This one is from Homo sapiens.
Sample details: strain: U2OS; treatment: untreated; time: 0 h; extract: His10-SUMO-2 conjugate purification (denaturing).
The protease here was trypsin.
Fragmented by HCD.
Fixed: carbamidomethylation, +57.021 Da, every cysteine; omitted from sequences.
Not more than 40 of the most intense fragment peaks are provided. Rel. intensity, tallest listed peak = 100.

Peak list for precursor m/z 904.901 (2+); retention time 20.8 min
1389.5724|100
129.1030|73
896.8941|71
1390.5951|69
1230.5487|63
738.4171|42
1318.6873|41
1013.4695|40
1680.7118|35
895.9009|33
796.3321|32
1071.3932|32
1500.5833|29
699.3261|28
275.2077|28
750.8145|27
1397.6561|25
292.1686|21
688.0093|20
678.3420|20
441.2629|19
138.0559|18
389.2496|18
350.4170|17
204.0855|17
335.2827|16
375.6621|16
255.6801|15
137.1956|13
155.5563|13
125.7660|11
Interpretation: KYQCTDCDFTTNKK
Est. probability: 99%
Elemental formula: C75H117N21O27S2
Calculated mass: 1807.7869 Da
Share of listed intensity explained: 51%
Cleavages seen: 7 of 13
From protein: Zinc finger protein 711 (ZNF711, Q9Y462)
Position in protein: 413-426
Measured neutral mass: 1807.787 Da
Residues the ladder does not order: C4-D6, C7-D8, F9-T11
Fragment matches: [(129.1030, "y1-H2O"), (275.2077, "y2"), (292.1686, "b2"), (389.2496, "y3"), (738.4171, "y6"), (750.8145, "y12-NH3^2+"), (796.3321, "b6"), (895.9009, "precursor-H2O^2+"), (1013.4695, "y8"), (1071.3932, "b8"), (1389.5724, "y11"), (1500.5833, "y12-NH3"), (1680.7118, "y13")]